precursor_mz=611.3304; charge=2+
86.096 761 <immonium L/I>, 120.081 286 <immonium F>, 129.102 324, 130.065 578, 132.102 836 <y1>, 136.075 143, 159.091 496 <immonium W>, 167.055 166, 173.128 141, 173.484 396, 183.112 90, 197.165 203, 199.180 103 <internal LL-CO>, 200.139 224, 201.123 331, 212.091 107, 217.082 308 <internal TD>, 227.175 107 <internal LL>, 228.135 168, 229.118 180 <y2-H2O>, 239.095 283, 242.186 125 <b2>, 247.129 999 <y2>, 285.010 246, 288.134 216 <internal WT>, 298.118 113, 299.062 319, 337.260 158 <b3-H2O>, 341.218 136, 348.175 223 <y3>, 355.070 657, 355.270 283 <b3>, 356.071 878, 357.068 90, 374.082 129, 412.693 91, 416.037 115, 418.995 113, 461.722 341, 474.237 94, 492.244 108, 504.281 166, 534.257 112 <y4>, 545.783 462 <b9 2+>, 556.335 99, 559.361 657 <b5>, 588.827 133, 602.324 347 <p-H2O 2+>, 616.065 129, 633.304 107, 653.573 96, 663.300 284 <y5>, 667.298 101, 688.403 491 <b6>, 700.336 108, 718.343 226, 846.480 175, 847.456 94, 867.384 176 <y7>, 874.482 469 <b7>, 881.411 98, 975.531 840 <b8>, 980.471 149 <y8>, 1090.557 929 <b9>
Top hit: KLLGFEWTDL
Reliability: 0.99
Modifications: none | Mass error: +1.7 ppm | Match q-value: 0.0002 | Species: Homo sapiens | Residues the ladder does not order: K1-L2, G4-F5

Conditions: Sample origin: Homo sapiens. No protease was used to prepare these peptides. Instrument and fragmentation method: Orbitrap Fusion, HCD.